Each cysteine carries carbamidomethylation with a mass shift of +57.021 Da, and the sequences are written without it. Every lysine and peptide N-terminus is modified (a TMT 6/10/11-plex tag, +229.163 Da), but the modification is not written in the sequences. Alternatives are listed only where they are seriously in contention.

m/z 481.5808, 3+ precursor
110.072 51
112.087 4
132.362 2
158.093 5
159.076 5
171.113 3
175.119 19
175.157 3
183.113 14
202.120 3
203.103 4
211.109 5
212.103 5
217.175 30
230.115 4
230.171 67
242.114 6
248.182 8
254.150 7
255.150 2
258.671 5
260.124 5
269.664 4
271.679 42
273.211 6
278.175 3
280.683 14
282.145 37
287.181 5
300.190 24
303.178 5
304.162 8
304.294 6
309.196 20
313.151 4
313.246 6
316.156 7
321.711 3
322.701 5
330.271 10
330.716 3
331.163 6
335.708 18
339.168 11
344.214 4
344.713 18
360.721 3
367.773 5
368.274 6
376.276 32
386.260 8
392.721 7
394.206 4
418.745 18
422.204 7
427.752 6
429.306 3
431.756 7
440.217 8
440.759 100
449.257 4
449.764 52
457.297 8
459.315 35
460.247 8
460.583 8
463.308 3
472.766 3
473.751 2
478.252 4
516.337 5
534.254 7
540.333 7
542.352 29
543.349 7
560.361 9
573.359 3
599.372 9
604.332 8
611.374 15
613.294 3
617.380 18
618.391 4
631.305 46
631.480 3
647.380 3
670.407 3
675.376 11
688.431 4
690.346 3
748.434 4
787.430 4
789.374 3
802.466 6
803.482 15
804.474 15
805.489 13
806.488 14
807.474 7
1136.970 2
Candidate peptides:
* NIM(+15.99)AHPTEER (99%)
Chemical formula: C57[13C]4H100N17[15N]O20S | Mass error: +1.3 ppm | Matched intensity: 26% | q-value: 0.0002 | Taxon: Rattus norvegicus
Assignments: 175.119 [y1 +R] | 304.162 [y2 +E] | 534.254 [y4 +TE] | 631.305 [y5 +P] | 316.156 [y5^2+] | 344.214 [b1 +N] | 457.297 [b2 +I] | 604.332 [b3 +M(+15.99)] | 675.376 [b4 +A] | 158.093 [y1-17] | 613.294 [y5-18] | 540.333 [b3-64] | 611.374 [b4-64] | 748.434 [b5-64] | 429.306 [a2] | 647.380 [a4] | 460.247 [precursor-64^3+] | 110.072 [imm(H)] | 112.087 [imm(R-17)] | 230.171 [whole tag] | 460.583 [precursor-64^3+ isotope]

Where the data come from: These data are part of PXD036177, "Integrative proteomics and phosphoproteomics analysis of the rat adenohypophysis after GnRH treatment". The sample was sourced from Rattus norvegicus. Sample details: material: adenohypophysis; multiplexed conditions: negative control and GnRH (gonadorelin) treated. The digesting enzyme was trypsin. MS2 spectra: HCD, acquired on Q Exactive HF.